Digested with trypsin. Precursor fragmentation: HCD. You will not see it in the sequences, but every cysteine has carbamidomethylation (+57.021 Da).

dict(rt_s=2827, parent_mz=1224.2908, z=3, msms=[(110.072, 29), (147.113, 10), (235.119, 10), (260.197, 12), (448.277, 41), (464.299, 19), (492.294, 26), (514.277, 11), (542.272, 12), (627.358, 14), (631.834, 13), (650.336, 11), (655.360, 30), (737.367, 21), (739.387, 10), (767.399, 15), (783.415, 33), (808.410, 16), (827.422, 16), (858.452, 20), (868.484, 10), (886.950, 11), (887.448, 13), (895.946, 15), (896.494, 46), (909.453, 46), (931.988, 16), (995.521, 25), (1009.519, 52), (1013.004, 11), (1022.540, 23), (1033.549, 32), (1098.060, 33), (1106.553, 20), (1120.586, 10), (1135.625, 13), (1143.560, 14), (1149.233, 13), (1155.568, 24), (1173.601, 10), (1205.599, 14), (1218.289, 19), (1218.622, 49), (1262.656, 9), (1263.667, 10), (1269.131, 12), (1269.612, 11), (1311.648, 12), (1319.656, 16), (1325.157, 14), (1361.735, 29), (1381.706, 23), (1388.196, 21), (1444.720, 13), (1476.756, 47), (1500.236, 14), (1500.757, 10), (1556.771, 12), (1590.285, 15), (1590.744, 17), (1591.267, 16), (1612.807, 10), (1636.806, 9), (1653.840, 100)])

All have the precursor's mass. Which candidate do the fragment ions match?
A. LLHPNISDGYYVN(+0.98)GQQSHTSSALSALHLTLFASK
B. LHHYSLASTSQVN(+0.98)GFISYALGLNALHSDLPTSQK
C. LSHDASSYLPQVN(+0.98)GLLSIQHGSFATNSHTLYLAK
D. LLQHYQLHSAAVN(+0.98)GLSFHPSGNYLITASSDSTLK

LLQHYQLHSAAVN(+0.98)GLSFHPSGNYLITASSDSTLK (D). Matching the b and y ions to the spectrum gives 1 for A, 3 for B, 2 for C and 34 for D.

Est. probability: 99%
Peak labels: y1 (147.113); y2 (260.197); y4 (448.277); y6 (650.336); y7 (737.367); y8 (808.410); y9 (909.453); y10 (1022.540); y11 (1135.625); y15 (1556.771); y16 (1653.840); y16++ (827.422); y17++ (895.946); y19++ (1013.004); y21++ (1098.060); y22++ (1155.568); y26++ (1319.656); y27++ (1388.196); y28++ (1444.720); y30++ (1590.285); b4 (492.294); b5 (655.360); b6 (783.415); b7 (896.494); b8 (1033.549); b9 (1120.586); b11 (1262.656); b11++ (631.834); b12 (1361.735); b13 (1476.756); b14++ (767.399); b18++ (1009.519); b24++ (1325.157); b25++ (1381.706); y16-NH3 (1636.806); y17-H2O++ (886.950); y17-NH3++ (887.448); y29-NH3++ (1500.236); b10-H2O (1173.601); b16-H2O++ (858.452); b17-H2O++ (931.988); a4 (464.299); a5 (627.358); p-H2O+++ (1218.289); p-NH3+++ (1218.622); HP internal (235.119); LQHY internal (542.272); immonium H (110.072); b11 isotope (1263.667)